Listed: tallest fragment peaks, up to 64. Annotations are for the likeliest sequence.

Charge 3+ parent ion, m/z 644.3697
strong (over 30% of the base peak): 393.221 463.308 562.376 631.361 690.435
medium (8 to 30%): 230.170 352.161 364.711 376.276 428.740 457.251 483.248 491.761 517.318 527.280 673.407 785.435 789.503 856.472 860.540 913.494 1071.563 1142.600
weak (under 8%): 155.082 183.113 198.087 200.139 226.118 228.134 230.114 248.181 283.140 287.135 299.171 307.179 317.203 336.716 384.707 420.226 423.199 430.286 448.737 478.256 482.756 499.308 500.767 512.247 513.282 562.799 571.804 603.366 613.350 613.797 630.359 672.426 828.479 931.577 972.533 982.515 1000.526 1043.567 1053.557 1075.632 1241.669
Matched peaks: {"155.082": "int PG", "200.139": "int VQ-CO", "226.118": "int PGA", "228.134": "int VQ", "230.114": "int SAA", "230.170": "intact tag", "283.140": "int PGAG", "287.135": "int AGSA", "299.171": "int AVQ", "317.203": "b1", "336.716": "y4-H2O 2+", "376.276": "y1", "430.286": "b2", "463.308": "y2", "499.308": "b3-H2O", "517.318": "b3", "562.376": "y3", "603.366": "a4", "613.350": "b4-H2O", "631.361": "b4", "672.426": "y4-H2O", "673.407": "y4-NH3", "690.435": "y4", "785.435": "b6", "789.503": "y5", "828.479": "a7", "856.472": "b7", "860.540": "y6", "913.494": "b8", "931.577": "y7", "972.533": "a9", "982.515": "b9-H2O", "1000.526": "b9", "1043.567": "a10", "1053.557": "b10-H2O", "1071.563": "b10", "1075.632": "y9", "1142.600": "b11", "1241.669": "b12"}
Suggested sequence: [TMT6plex]-SLSNPGAGSAAVQVSK[TMT6plex]
Posterior probability: 99%
PTMs: a TMT 6/10/11-plex tag on the N-terminus and a TMT 6/10/11-plex tag on K16 | Molecular formula: C77[13C]8H145N21[15N]2O27 | Share of listed intensity explained: 71% | Protein: Chymotrypsin-like elastase family member 2A (Cela2a, P05208) | Taxon: Mus musculus | Termini: one end was not made by the enzyme

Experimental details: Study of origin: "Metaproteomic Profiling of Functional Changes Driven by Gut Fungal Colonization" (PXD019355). Origin (species): Mus musculus. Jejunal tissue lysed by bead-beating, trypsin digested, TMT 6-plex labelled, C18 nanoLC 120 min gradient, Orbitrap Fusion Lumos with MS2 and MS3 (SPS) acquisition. The sample: material: jejunal tissue. Proteolysis was carried out with trypsin. How were the spectra acquired? On Orbitrap Fusion Lumos, using HCD.